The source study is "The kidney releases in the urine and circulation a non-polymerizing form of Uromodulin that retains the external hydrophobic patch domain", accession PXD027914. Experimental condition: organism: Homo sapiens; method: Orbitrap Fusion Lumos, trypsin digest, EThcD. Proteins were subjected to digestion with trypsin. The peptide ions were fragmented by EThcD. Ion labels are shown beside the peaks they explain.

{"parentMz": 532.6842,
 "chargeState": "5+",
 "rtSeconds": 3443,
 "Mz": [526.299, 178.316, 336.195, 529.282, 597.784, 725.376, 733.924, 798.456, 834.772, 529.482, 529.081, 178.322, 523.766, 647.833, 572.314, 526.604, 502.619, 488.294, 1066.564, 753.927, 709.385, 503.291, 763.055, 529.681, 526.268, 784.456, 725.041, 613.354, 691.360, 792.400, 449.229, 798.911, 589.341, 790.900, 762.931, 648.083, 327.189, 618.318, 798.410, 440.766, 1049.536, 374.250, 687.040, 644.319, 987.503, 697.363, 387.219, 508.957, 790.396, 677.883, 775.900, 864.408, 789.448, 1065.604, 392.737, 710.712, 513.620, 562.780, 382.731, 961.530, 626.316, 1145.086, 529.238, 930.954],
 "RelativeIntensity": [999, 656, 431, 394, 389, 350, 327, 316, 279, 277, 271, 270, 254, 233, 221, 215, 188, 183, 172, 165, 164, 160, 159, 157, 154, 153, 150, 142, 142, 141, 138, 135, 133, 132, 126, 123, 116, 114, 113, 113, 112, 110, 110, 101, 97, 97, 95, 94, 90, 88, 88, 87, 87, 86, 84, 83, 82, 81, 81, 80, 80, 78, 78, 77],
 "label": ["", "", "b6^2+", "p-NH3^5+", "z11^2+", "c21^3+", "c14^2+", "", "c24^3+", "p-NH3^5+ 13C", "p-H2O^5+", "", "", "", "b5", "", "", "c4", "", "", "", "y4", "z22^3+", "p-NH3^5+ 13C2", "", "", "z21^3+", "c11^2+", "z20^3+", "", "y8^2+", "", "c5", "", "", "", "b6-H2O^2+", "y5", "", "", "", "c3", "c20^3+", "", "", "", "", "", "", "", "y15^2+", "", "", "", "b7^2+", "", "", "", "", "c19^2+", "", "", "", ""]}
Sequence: RLSNTVLTSHVAGLSPEAAHDTVQR
Conf.: 0.99
Competing matches: none in contention
Mods: none
Elemental formula: C112H187N37O38
Theoretical neutral mass: 2658.3838 Da
Precursor error: +0.3 ppm
Intensity explained: 44%